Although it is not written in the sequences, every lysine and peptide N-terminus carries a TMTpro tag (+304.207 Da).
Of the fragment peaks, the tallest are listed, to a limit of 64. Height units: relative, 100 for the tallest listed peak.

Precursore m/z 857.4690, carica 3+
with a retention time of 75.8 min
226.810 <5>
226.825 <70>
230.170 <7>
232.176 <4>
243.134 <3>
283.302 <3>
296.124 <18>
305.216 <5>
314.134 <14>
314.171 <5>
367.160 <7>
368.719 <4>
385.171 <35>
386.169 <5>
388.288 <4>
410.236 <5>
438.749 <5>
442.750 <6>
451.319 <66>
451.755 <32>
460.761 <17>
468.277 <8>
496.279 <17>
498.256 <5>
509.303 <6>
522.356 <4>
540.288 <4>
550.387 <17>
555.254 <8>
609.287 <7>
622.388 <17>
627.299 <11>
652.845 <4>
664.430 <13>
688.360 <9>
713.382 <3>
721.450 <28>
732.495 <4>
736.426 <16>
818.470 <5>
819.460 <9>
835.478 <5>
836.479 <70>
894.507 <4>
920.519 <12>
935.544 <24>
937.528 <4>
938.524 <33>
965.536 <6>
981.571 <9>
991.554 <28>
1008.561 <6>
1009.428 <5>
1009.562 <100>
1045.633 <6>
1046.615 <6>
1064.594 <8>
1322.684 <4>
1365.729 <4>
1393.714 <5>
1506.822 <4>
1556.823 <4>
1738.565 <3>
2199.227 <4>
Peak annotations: y(1) (451.319); y(2) (550.387); y(3) (664.430); y(4) (721.450); y(5) (836.479); y(6) (935.544); y(6)^2+ (468.277); y(7) (1064.594); b(2) (509.303); b(3) (622.388); b(4) (736.426); b(6) (938.524); b(7) (1009.562); b(10) (1322.684); b(11) (1393.714); b(12) (1506.822); b(5)-18 (819.460); b(6)-18 (920.519); b(7)-18 (991.554); a(7) (981.571); a(11) (1365.729); internal-LE (243.134); internal-PSE-18 (296.124); internal-PSE (314.134); internal-EAL (314.171); internal-APSE (385.171); internal-VN[Deamidated]GN (386.169); internal-PSEAL (498.256); internal-PSEALE (627.299); whole tag (305.216)
Interpretation: FGINTTAPSEALEVN[Deamidated]GNVK (confidence 99%)
PTMs: deamidation on N15; Formula: C101[13C]14H186N24[15N]4O37; Monoisotopic mass: 2569.3885 Da; Mass error: -1.3 ppm; Cleavages seen: 14 of 18; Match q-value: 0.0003; Protein match: Cell wall surface anchor family protein (Bd2582, Q6MK32); Residues: 1254-1272; Organism: Bdellovibrio bacteriovorus; Residues whose order the peaks leave open: F1-G2, P8-E10

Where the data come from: Protease for the digest: trypsin. Acquisition was done on Orbitrap Fusion Lumos.